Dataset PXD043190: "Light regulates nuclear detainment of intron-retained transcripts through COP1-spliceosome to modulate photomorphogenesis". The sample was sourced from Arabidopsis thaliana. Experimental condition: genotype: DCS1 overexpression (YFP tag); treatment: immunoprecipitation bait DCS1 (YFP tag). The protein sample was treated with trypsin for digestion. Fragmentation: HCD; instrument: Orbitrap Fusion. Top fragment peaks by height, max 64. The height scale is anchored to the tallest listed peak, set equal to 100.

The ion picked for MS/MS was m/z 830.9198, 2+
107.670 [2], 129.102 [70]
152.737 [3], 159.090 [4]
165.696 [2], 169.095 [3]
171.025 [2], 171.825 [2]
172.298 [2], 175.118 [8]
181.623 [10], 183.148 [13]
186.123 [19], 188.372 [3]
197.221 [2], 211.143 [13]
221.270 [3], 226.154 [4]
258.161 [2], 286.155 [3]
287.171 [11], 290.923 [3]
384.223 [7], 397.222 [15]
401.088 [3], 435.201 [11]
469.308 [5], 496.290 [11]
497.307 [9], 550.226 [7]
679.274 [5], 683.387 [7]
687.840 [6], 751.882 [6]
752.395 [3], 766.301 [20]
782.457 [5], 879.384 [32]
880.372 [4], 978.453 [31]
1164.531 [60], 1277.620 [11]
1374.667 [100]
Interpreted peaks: 175.118 [y1], 435.201 [y3], 550.226 [y4], 679.274 [y5], 766.301 [y6], 879.384 [y7], 978.453 [y8], 1164.531 [y9], 1277.620 [y10], 1374.667 [y11], 687.840 [y11^2], 751.882 [y12^2], 287.171 [b3], 384.223 [b4], 497.307 [b5], 683.387 [b6], 782.457 [b7], 183.148 [internal PI-CO], 186.123 [internal GK], 211.143 [internal PI], 226.154 [internal KP], 258.161 [internal WV-CO], 286.155 [internal WV], 397.222 [internal PIW], 496.290 [internal PIWV], 159.090 [immonium W]
First choice: TGKPIWVISEDMER
Estimated confidence: secure
Mods: none | Share of listed intensity explained: 78% | Cleavages seen: 11 of 13 | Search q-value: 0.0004 | Measured neutral mass: 1659.825 Da | Residues the ladder does not order: T1-G2, M12-E13